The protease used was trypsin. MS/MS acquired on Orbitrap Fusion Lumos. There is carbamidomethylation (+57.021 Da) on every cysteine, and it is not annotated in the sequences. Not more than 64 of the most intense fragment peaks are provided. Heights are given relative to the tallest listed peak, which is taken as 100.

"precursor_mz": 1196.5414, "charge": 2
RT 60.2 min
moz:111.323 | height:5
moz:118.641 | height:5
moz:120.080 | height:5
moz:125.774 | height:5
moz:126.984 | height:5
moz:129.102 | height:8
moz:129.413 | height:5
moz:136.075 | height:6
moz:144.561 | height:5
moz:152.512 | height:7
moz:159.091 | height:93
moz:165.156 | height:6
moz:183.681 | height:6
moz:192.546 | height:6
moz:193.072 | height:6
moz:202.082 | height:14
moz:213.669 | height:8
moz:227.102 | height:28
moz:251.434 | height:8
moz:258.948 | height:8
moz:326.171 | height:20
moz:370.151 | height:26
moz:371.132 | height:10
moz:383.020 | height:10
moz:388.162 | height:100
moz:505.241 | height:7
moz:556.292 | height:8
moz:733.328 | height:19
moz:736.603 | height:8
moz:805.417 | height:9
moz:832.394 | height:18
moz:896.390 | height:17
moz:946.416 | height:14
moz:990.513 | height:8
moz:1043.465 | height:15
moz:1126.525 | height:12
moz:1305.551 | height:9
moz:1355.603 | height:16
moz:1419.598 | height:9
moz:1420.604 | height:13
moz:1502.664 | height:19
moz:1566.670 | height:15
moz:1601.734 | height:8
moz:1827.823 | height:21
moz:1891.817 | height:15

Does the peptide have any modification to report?
Yes, the peptide bears oxidation on M17.

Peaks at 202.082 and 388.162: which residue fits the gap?
A gap of 186.080 fits tryptophan (W), residue mass 186.079.

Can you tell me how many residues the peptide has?
The peptide has 19 residues.

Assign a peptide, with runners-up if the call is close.
NSWLPEVFNDFFYNNNM(+15.99)PK
Confidence: confident, 99%

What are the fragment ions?
b3 at 388.162; W immonium at 159.091; int(PE) at 227.102; b3-H2O at 370.151; y15-CH4SO at 1827.823; int(PEV) at 326.171; y6 at 733.328; y12-CH4SO at 1502.664; y7-CH4SO at 832.394; y7 at 896.390; y11-CH4SO at 1355.603; y12 at 1566.670; y8 at 1043.465; y15 at 1891.817; y15^2+ at 946.416; b2 at 202.082; y11 iso1 at 1420.604; y9-CH4SO at 1126.525; b3-NH3 at 371.132; y11 at 1419.598; y10 at 1305.551; y13-CH4SO at 1601.734; y1-H2O at 129.102; y4 at 505.241; Y immonium at 136.075; F immonium at 120.080

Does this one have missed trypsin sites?
No, none.

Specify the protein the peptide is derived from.
Hsp20/alpha crystallin family protein (CTI16_06440, A0A0S3UIN8), residues 5 to 23 (not unique: other genes encoding it, 2).